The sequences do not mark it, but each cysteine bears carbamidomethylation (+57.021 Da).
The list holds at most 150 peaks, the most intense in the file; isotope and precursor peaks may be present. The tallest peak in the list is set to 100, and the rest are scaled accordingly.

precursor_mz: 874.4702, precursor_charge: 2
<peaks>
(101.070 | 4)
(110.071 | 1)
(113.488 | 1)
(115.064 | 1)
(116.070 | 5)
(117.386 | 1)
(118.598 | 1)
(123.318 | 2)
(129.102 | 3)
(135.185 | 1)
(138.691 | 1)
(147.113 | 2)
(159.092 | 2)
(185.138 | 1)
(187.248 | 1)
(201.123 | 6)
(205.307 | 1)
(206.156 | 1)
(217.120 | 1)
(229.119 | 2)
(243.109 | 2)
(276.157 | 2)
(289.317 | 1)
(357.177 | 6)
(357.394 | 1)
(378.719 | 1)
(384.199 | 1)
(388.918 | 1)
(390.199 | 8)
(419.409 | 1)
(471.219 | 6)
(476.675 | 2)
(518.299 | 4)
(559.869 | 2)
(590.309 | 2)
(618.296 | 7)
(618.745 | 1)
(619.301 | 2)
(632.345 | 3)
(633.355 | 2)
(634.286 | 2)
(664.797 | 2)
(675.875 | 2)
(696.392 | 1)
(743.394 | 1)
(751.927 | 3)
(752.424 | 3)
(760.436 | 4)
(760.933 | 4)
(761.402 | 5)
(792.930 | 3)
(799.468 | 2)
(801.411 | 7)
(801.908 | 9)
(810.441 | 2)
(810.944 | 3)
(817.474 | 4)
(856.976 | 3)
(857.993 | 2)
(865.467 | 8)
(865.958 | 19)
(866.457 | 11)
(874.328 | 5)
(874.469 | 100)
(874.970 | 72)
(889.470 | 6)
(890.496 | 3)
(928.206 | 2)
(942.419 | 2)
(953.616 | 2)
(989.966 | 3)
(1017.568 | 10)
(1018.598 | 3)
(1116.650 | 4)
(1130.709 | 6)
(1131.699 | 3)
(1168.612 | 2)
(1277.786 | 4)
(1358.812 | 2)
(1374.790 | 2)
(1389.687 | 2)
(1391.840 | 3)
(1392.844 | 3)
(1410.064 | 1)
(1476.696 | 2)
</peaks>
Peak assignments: 147.113 y1 +K, 276.157 y2 +E, 390.199 y3 +N, 518.299 y4 +K, 632.345 y5 +N, 889.470 y7 +KE, 1017.568 y8 +K, 696.392 y11++ +NFL, 229.119 b2 +DL, 357.177 b3 +Q, 471.219 b4 +N, 618.296 b5 +F, 801.411 b13++, 129.102 y1-H2O, 201.123 a2, 865.467 prec-H2O++, 865.958 prec-NH3++, 874.469 prec++, 243.109 int QN, 101.070 immonium Q, 619.301 b5 13C, 801.908 b13++ 13C, 866.457 prec-NH3++ 13C, 874.970 prec++ 13C
Best match: DLQNFLKKENKNEK
Est. probability: 98%
Not ruled out: none found
Modifications: none
Molecular formula: C76H126N22O25
Error: -0.3 ppm
Share of listed intensity explained: 68%
Backbone bonds with an ion: 11 of 13
Taxon: Homo sapiens

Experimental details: Biological source: Homo sapiens. The peptides come from proteins digested with trypsin. Peptides were fragmented with HCD.